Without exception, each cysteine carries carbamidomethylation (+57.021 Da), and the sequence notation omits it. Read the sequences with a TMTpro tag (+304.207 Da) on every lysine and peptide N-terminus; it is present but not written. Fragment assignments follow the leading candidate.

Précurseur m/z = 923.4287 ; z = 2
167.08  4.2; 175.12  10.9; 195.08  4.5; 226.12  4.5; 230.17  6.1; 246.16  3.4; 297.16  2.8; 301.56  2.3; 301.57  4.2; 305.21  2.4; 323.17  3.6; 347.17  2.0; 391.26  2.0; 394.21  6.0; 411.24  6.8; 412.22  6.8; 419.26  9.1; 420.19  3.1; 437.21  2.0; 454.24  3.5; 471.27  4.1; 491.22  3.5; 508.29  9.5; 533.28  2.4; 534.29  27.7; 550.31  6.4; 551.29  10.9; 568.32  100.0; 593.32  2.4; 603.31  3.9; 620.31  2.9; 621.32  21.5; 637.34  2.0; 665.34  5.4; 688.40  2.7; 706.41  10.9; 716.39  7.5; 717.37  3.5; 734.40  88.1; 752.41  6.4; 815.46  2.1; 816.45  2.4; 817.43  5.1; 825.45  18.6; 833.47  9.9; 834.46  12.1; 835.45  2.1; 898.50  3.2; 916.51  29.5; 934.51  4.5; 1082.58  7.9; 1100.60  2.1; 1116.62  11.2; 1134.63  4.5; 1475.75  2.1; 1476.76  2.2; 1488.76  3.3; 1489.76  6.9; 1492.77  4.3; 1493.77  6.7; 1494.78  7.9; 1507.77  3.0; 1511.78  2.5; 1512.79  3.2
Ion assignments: y1 +R = 175.12, y2 +A = 246.16, y4 +PQ = 471.27, y5 +P = 568.32, b1 +N = 419.26, b2 +D = 534.29, b3 +S = 621.32, b4 +I = 734.40, b5 +V = 833.47, y4-NH3 = 454.24, y5-NH3 = 551.29, y6-H3PO4 = 637.34, b3-H2O = 603.31, b4-H2O = 716.39, b5-H2O = 815.46, b5-NH3 = 816.45, b6-H3PO4 = 916.51, a1 = 391.26, a3 = 593.32, a4 = 706.41, internal PQ = 226.12, internal PQA = 297.16, internal PPQ = 323.17, internal PPQA = 394.21, internal IVT(ph)P = 491.22, whole tag = 305.21
Ranking: {"NDSIVT(ph)PS(ph)PPQAR": "favoured", "NDS(ph)IVTPS(ph)PPQAR": "outside chance"}
The doubt is over which residue is modified.
Protein match: Mitochondrial fission factor (Mff, Q6PCP5) | Position in protein: 144-156

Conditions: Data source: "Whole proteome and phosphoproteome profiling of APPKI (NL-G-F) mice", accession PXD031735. The sample derives from Mus musculus. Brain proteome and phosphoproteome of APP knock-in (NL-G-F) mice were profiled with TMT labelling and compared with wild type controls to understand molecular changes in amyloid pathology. Recorded for this sample: material: brain. Digestion enzyme: trypsin. Precursors were fragmented using HCD; instrument: Q Exactive HF.